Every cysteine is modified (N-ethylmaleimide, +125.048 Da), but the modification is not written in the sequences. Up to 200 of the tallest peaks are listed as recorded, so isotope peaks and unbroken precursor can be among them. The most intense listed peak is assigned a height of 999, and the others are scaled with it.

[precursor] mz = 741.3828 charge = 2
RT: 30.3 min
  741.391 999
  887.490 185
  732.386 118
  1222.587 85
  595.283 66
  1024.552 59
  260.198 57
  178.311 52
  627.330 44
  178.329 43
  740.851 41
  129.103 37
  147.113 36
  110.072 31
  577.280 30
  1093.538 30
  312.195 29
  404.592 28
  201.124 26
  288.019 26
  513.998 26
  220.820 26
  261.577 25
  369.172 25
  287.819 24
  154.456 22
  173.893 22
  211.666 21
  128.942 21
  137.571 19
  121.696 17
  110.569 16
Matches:
1. EVASAHPTSNVEIK (90%)
Mods: none
Molecular formula: C63H104N18O23
Monoisotopic mass: 1480.7522 Da
Backbone bonds with an ion: 6 of 13
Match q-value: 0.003
Termini: one end was not made by the enzyme
Assigned peaks: y1 = 147.113, y2 = 260.198, y8 = 887.490, y9 = 1024.552, y12++ = 627.330, b6 = 595.283, b11 = 1093.538, b12 = 1222.587, y1-H2O = 129.103, b4-H2O = 369.172, b6-H2O = 577.280, a2 = 201.124, p-H2O++ = 732.386, p++ = 741.391, immonium H = 110.072

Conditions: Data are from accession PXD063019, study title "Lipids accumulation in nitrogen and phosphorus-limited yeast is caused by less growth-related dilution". Species in the dataset: Yarrowia lipolytica and Rhodotorula toruloides. Sample details: strain: IFO0880; material: cells; method: label-free data-dependent acquisition, Orbitrap Fusion Lumos. Proteins were cut into peptides with trypsin. The data were collected using HCD fragmentation.